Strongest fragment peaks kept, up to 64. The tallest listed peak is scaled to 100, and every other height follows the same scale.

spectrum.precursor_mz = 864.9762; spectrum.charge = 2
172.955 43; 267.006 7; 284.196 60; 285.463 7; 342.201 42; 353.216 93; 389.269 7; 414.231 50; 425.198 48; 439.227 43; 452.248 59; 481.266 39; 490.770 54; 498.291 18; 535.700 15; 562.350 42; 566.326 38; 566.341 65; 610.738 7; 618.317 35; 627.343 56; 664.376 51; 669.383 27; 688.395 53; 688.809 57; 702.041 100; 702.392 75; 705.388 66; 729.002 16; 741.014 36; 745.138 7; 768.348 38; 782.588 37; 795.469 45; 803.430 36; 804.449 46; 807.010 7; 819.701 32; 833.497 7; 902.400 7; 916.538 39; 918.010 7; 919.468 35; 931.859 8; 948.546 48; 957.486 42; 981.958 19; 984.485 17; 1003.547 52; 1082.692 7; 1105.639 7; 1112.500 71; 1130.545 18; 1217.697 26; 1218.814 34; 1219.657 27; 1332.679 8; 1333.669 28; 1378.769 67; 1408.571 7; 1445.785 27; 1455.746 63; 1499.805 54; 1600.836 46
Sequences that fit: {"GLILDDVSLTHLTFGK": 0.99}
Formula: C79H129N19O24
Monoisotopic mass: 1727.9458 Da
Source protein: Prohibitin 1 (PHB1, P35232)
Position in protein: 162-177
Neutral mass: 1727.938 Da
Termini: one end was not made by the enzyme
Explained peaks: 284.20 b3, 342.20 internal ILD, 439.23 internal SLTH, 452.25 y4, 627.34 b6, 702.39 y6, 803.43 y7, 916.54 y8, 1003.55 y9, 1332.68 y12, 1378.77 b13, 1445.79 y13

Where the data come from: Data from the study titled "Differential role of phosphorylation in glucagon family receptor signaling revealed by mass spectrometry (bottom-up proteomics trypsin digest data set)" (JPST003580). This sample is of Homo sapiens origin. Recorded for this sample: strain: FreeStyle 293-F; material: cells; treatment: biotinylated GCGR agonist; dose: 1 µM; time: 10 min. Proteins were proteolysed with trypsin.